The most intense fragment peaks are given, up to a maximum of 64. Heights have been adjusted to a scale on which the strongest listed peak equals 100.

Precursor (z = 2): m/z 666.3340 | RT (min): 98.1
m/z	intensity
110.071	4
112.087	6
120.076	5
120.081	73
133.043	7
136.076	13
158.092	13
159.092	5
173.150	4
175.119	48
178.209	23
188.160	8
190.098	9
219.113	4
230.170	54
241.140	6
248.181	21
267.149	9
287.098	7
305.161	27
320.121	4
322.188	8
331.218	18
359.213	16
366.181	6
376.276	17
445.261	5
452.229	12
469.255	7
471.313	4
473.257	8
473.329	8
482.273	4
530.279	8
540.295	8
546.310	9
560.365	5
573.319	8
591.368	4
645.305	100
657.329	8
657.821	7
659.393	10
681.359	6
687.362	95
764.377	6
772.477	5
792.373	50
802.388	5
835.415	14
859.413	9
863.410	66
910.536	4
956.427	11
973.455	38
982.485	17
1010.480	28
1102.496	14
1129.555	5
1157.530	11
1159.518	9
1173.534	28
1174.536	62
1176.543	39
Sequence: [TMT6plex]-ENGDFAFFR - secure
Modified residues: a TMT 6/10/11-plex tag on the N-terminus; Molecular formula: C59[13C]4H87N14[15N]O17; Calculated mass: 1330.6509 Da; Mass error: +1.9 ppm; Bond coverage: 8 of 8; Protein: Histidine-rich glycoprotein (HRG, A0ABI7ZG80); Organism: Felis catus; Measured neutral mass: 1330.653 Da; Residues whose order the peaks leave open: none
Peak labels: 175.12 y1; 322.19 y2; 469.26 y3; 540.30 y4; 687.36 y5; 802.39 y6; 859.41 y7; 973.46 y8; 359.21 b1; 473.26 b2; 530.28 b3; 645.31 b4; 792.37 b5; 863.41 b6; 1010.48 b7; 158.09 y1-NH3; 305.16 y2-NH3; 452.23 y3-NH3; 956.43 y8-NH3; 331.22 a1; 445.26 a2; 764.38 a5; 835.42 a6; 982.49 a7; 657.33 parent-H2O++; 657.82 parent-NH3++; 219.11 internal FA; 287.10 internal NGD; 366.18 internal FAF; 112.09 immonium R-NH3; 120.08 immonium F; 230.17 whole tag

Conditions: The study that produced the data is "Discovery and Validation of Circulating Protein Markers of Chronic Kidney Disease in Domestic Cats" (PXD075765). The sample is from Felis catus. The study sought serum protein biomarkers for early detection of chronic kidney disease in domestic cats. Serum from cats with chronic kidney disease and healthy control cats was profiled by shotgun proteomics in two independent cohorts. Digestion enzyme: trypsin. Source instrument: Orbitrap Fusion Lumos.